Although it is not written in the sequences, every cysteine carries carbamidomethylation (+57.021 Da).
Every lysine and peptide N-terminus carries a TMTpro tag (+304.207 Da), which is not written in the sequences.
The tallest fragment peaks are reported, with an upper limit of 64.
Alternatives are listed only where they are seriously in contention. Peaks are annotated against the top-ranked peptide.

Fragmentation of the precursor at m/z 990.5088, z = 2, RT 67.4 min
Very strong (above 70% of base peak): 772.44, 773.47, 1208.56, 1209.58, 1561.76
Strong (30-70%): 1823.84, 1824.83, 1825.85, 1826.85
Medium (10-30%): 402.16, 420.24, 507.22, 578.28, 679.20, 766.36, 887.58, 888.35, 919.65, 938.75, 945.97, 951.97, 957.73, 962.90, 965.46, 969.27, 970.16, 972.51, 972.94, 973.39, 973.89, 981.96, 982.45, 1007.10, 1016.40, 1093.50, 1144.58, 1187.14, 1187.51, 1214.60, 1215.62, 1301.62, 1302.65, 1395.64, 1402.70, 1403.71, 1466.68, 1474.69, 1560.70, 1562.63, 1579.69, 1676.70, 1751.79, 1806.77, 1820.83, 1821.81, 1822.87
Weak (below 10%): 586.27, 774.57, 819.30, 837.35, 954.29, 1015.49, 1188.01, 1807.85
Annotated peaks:
- 402.16: y4
- 586.27: y6
- 772.44: y7
- 887.58: y8
- 1015.49: y9
- 1214.60: y11
- 1301.62: y12
- 1402.70: y13
- 1560.70: y15
- 420.24: b1
- 507.22: b2
- 578.28: b3
- 679.20: b4
- 766.36: b5
- 837.35: b6
- 965.46: b7
- 1093.50: b8
- 1208.56: b9
- 819.30: b6-H2O
- 1561.76: b12-NH3
- 1562.63: b12-NH3 13C
Top hit: DSATSAQQDWALGAVR
Match confidence: 0.99
Modified residues: only the fixed ones | Molecular formula: C78[13C]7H135N23[15N]2O29 | Explained intensity: 32% | Backbone bonds with an ion: 11 of 15 | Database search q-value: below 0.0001 | Source protein: Acyl-CoA dehydrogenase (KY5_7969, A0A291QN75) | Protein positions: 532-547 | Taxon: Streptomyces formicae | Neutral mass: 1979.003 Da | Residues whose order the peaks leave open: A11-L12, G13-R16

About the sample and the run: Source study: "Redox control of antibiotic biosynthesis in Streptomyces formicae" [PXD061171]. The sample was prepared from Streptomyces formicae. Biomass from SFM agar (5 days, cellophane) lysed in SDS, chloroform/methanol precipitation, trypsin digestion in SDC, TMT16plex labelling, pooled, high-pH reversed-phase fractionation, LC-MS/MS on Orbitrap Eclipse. Sample conditions: material: whole-cell biomass; medium: SFM agar; time: 5 days growth. Proteins were digested with trypsin. Instrument: Orbitrap Eclipse (fragmentation by CID). Low-resolution MS/MS; allow 0.5 m/z on fragment masses.